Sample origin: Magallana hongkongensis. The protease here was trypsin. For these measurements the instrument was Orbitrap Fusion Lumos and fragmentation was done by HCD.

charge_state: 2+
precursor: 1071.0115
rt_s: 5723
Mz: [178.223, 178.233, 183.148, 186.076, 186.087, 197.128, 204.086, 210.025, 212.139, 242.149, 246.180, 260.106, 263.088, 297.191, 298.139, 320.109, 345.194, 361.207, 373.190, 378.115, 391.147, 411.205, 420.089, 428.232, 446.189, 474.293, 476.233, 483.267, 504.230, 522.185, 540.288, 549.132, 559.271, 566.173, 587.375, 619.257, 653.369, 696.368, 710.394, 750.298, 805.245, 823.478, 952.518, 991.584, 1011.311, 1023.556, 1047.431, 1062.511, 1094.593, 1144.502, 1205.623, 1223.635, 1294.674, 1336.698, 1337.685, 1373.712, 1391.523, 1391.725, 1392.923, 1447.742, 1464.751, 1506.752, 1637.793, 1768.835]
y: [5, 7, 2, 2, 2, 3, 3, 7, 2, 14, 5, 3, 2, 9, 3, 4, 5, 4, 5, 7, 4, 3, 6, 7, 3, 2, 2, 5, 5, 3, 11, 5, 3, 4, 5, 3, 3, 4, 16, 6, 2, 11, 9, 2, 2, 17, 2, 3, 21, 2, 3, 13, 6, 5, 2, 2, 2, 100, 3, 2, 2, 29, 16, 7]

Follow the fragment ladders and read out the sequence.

At charge 2+, a precursor m/z of 1071.0115 gives a neutral mass of 2140.008 Da.

y series | from C-terminus | start H2O + H+ (19.018):
y ion 483.267: +464.249 = an open gap
y ion 540.288: +57.021 = G
y ion 653.369: +113.081 = L/I
y ion 710.394: +57.025 = G
y ion 823.478: +113.084 = L/I
y ion 952.518: +129.040 = E
y ion 1023.556: +71.038 = A
y ion 1094.593: +71.037 = A
y ion 1223.635: +129.042 = E
y ion 1294.674: +71.039 = A
y ion 1391.725: +97.051 = P
y ion 1506.752: +115.027 = D
y ion 1637.793: +131.041 = M
y ion 1768.835: +131.042 = M
Remainder from the last y ion to MH+: 372.18 = an open gap

Starting from a proton (1.007), the b series reads from the N-terminus:
b ion 242.149: +241.142 = maybe L/I + Q; order not shown
b ion 373.190: +131.041 = M
b ion 504.230: +131.040 = M
b ion 750.298: +246.068 = maybe D + M; order not shown
b ion 1047.431: +297.133 = an open gap

What the steps support is [gap 241.142]MMMDPAEAAELGLG[gap 464.249]; they leave the rest open. I and L are not distinguished.

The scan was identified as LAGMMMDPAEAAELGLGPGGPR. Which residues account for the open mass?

241.142 = LAG (calculated 241.143)
464.249 = PGGPR (calculated 464.250)
Total: 2140.012 Da calculated, 2140.008 Da from the precursor.

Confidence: very high, 99%
Fragment matches: y5 = 483.267 | y6 = 540.288 | y7 = 653.369 | y8 = 710.394 | y9 = 823.478 | y10 = 952.518 | y11 = 1023.556 | y12 = 1094.593 | y13 = 1223.635 | y14 = 1294.674 | y15 = 1391.725 | y15^2 = 696.368 | y16 = 1506.752 | y17 = 1637.793 | y18 = 1768.835 | b3 = 242.149 | b4 = 373.190 | b5 = 504.230 | b7 = 750.298 | b10 = 1047.431 | y13-H2O = 1205.623 | y15-H2O = 1373.712 | a4 = 345.194 | a5 = 476.233 | int(AGM) = 260.106 | int(MM) = 263.088 | int(PAE) = 298.139 | int(GMM) = 320.109 | int(MMD) = 378.115 | int(AGMM) = 391.147